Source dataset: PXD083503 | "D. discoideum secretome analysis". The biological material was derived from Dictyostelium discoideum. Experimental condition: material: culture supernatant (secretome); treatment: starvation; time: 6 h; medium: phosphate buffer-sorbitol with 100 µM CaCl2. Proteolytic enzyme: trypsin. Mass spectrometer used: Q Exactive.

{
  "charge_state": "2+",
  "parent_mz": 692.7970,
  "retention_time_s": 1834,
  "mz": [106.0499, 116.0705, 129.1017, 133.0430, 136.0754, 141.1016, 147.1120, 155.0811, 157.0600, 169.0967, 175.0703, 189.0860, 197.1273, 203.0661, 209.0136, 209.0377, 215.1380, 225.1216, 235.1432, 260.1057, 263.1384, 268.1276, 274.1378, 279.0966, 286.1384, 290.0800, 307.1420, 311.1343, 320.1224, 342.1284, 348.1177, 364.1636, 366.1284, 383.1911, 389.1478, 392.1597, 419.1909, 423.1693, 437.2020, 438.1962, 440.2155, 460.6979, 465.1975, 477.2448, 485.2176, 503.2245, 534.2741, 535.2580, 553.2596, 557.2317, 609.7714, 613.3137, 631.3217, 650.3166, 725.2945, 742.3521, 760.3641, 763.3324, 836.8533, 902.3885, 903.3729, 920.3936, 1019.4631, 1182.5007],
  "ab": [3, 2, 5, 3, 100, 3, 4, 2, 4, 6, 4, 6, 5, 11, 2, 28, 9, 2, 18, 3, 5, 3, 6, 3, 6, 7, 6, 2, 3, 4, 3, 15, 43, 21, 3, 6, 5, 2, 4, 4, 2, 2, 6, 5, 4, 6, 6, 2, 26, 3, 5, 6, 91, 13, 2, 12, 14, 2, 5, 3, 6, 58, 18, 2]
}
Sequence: SDYVC(cam)EPGLGC(cam)K - confident, 99%
Theoretical neutral mass: 1383.5799 Da; Explained intensity: 69%; Cleavages seen: 10 of 11; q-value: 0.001; Organism: Dictyostelium discoideum
Fragment annotation: y1-H2O (129.10), imm(C(cam)) (133.04), imm(Y) (136.08), y1 (147.11), internal PG (155.08), a2 (175.07), b2 (203.07), internal YV-CO (235.14), internal VC(cam) (260.11), internal YV (263.14), internal DY (279.10), internal C(cam)E (290.08), y2 (307.14), b3-H2O (348.12), y3 (364.16), b3 (366.13), internal VC(cam)E (389.15), internal YVC(cam) (423.17), a4 (437.20), y8 2+ (460.70), b4 (465.20), y4 (477.24), internal PGLGC(cam) (485.22), y5 (534.27), y6 (631.32), y7-H2O (742.35), y7 (760.36), y8-H2O (902.39), y8-NH3 (903.37), y8 (920.39), y9 (1019.46)